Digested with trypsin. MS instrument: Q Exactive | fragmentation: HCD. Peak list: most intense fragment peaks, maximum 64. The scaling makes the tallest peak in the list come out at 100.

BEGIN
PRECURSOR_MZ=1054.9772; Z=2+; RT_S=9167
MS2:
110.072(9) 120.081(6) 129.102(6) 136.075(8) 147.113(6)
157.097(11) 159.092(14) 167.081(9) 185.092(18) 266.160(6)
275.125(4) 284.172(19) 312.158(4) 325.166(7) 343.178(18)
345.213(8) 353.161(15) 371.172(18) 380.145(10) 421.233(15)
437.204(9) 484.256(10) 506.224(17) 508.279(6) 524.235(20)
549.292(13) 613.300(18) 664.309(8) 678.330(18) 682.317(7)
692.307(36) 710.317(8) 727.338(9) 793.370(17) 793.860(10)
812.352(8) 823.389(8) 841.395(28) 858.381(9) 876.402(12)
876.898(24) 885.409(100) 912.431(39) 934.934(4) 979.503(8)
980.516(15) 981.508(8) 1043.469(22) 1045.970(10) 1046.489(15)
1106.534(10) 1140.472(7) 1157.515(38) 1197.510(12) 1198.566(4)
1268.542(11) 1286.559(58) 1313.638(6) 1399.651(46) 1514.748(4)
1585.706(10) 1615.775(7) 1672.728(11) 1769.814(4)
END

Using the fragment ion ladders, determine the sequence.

The 2+ precursor at m/z 1054.9772 corresponds to a neutral mass of 2107.940 Da.

y ladder from the C-terminus, baseline water + proton = 19.018:
y1 147.113: +128.095 = K
y2 284.172: +137.059 = H
y3 421.233: +137.061 = H
y4 549.292: +128.059 = Q
y5 678.330: +129.038 = E
y6 841.395: +163.065 = Y
y7 912.431: +71.036 = A
y8 1043.469: +131.038 = M
y9 1157.515: +114.046 = N
y10 1286.559: +129.044 = E
y11 1399.651: +113.092 = L/I
y ion 1769.814: +370.163 = an unresolved gap
The last y ion falls 339.13 short of MH+, which corresponds to an unresolved gap

b series, read from the N-terminus, starting from a proton (1.007):
b ion 437.204: +436.197 = an unresolved gap
b ion 524.235: +87.031 = S
b ion 710.317: +186.082 = W
b ion 823.389: +113.072 = L/I
b ion 1197.510: +374.121 = an unresolved gap
b ion 1268.542: +71.032 = A

The complement of y 1769.814 lies 97.06 from b 437.204: P

So far the sequence reads <gap 339.13>PSWLENMAYEQHHK, with masses in place of the unread parts. Read L as L or I.

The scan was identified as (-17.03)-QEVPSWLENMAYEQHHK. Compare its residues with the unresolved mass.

339.13: (-17.03)-QEV, 339.143 by calculation
Its calculated mass is 2107.942 Da, and the precursor gives 2107.940.

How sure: secure, 99%
Fragment ions:
- imm H, 110.072
- y1-H2O, 129.102
- imm Y, 136.075
- y1, 147.113
- internal-PS-CO, 157.097
- imm W, 159.092
- internal-PS-H2O, 167.081
- internal-PS, 185.092
- y2-H2O, 266.160
- internal-HH, 275.125
- y2, 284.172
- a3, 312.158
- internal-PSW-H2O, 353.161
- internal-PSW, 371.172
- y3, 421.233
- b4, 437.204
- internal-PSWL, 484.256
- b5-H2O, 506.224
- b5, 524.235
- y4, 549.292
- internal-PSWLE, 613.300
- y5, 678.330
- a6, 682.317
- b6-H2O, 692.307
- b6, 710.317
- internal-PSWLEN, 727.338
- y12^2, 793.370
- b7, 823.389
- y6, 841.395
- y14-H2O^2, 876.402
- y14-NH3^2, 876.898
- y14^2, 885.409
- y7, 912.431
- y15^2, 934.934
- y8, 1043.469
- p-H2O^2, 1045.970
- y9-NH3, 1140.472
- y9, 1157.515
- b10, 1197.510
- b11, 1268.542
- y10, 1286.559
- y11, 1399.651
- y12, 1585.706
- y13, 1672.728
- y14, 1769.814